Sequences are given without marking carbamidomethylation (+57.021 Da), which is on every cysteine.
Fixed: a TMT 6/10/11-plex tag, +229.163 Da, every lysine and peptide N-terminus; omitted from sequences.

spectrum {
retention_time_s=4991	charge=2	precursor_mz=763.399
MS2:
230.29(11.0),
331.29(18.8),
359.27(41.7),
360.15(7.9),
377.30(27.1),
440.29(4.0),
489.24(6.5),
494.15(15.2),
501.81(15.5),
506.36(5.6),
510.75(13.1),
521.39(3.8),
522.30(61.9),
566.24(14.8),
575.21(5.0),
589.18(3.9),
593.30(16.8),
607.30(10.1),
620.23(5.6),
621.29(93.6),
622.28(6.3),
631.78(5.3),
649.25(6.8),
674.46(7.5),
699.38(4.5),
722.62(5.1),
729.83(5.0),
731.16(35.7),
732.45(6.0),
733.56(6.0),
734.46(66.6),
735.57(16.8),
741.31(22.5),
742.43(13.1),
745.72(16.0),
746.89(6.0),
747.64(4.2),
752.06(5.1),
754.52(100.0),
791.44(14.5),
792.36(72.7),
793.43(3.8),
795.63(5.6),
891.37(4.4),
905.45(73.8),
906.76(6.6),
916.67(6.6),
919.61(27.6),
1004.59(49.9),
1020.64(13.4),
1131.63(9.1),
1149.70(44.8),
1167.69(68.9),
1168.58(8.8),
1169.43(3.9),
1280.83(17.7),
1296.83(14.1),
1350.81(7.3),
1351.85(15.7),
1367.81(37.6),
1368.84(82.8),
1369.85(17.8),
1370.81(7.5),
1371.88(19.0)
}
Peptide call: EYVLGQTEMAR (0.99)
Molecular formula: C63[13C]4H109N16[15N]O21S; Calculated mass: 1524.7809 Da; Backbone bonds with an ion: 10 of 10; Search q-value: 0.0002; Observed mass: 1524.783 Da
Ions assigned: 377.30: y3 | 506.36: y4 | 607.30: y5 | 792.36: y7 | 905.45: y8 | 1004.59: y9 | 1167.69: y10 | 359.27: b1 | 522.30: b2 | 621.29: b3 | 734.46: b4 | 791.44: b5 | 919.61: b6 | 1020.64: b7 | 1149.70: b8 | 1280.83: b9 | 1351.85: b10 | 489.24: y4-17 | 1131.63: b8-18 | 331.29: a1 | 593.30: a3 | 494.15: a2 or y9-18^2 | 754.52: precursor-18^2 | 622.28: b3 M+1 | 793.43: y7 M+1 | 1168.58: y10 M+1

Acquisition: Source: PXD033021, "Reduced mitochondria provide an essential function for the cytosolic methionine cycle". The sample comes from Paratrimastix pyriformis. Sample details: material: cells; tmt channels: differential centrifugation subcellular fractions (LOPIT). Protein digestion was performed with trypsin. Fragmentation: CID; instrument: Orbitrap Fusion. MS2 resolution: low (0.5 m/z tolerance).